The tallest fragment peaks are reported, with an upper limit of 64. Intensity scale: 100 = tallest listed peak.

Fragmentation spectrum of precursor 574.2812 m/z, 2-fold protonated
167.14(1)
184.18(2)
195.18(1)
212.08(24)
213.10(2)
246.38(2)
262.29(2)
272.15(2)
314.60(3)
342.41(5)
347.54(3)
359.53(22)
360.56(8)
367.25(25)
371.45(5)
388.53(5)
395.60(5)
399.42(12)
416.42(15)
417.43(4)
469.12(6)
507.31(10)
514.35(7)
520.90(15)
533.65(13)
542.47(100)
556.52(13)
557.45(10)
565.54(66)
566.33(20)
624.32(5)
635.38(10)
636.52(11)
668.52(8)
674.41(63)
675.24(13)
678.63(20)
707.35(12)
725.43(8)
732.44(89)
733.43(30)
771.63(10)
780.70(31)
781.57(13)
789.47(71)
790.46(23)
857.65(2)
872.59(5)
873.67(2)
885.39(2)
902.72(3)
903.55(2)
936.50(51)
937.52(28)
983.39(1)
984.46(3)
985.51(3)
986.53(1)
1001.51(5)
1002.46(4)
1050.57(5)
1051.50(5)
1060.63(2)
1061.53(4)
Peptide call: PNFGPGAM[Oxidation]NVK (very high)
Calculated monoisotopic mass: 1146.5492 Da
Backbone bonds with an ion: 7 of 10
Source protein: NAD(P)H-quinone oxidoreductase chain 5 (ndhF, Q55429)
Residues: 477-487
Taxon: Synechocystis sp.
Precursor neutral mass: 1146.548 Da
Termini: one end was not made by the enzyme
Residues the ladder does not order: G6-A7, M8-V10
Assignments:
mz,ion
184.18,a2+
195.18,b2-NH3+
212.08,b2+
416.42,b4+
417.43,b4+ isotope
507.31,y4+
565.54,parent-H2O++
624.32,b7-NH3+
635.38,y6+
732.44,y7+
733.43,y7+ isotope
789.47,y8+
790.46,y8+ isotope
885.39,b9-NH3+
936.50,y9+
937.52,y9+ isotope
984.46,b10-NH3+
1001.51,b10+
1050.57,y10+

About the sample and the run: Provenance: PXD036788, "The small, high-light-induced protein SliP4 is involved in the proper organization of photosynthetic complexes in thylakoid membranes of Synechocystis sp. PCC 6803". Source organism: Synechocystis sp. PCC 6803. Digestion enzyme: trypsin. Mass spectrometer: LTQ Orbitrap Velos. Low-resolution MS/MS; allow 0.5 m/z on fragment masses.